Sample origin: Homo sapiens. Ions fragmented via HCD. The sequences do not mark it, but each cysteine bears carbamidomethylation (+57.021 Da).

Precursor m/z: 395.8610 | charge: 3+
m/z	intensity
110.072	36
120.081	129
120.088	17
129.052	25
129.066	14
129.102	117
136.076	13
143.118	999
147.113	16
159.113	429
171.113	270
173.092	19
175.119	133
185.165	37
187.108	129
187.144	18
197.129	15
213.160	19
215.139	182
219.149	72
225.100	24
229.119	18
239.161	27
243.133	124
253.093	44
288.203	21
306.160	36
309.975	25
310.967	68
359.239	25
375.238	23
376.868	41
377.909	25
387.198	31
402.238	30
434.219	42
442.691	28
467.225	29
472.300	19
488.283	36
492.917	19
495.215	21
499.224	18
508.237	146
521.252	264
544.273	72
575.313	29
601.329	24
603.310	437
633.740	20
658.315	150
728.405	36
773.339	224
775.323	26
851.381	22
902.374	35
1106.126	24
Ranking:
  AVLEDHSQMR (secure, 99%)
PTMs: none | Formula: C48H80N16O17S | Calculated mass: 1184.5608 Da | Mass error: +0.3 ppm | Intensity explained: 56% | Bond coverage: 8 of 9 | Neutral mass: 1184.561 Da | Residues the ladder does not order: A1-V2
Labelled peaks: {"a2": 143.118, "b2": 171.113, "y4": 521.252, "y6": 773.339, "int(LE-28)": 215.139, "y5": 658.315, "y8(2+)": 508.237, "y1": 175.119, "int(LE)": 243.133, "int(DH)": 253.093, "y3": 434.219, "int(VL-28)": 185.165, "y2": 306.160, "imm H": 110.072, "y7": 902.374, "y7-18(2+)": 442.691, "int(HS)": 225.100, "int(VL)": 213.160}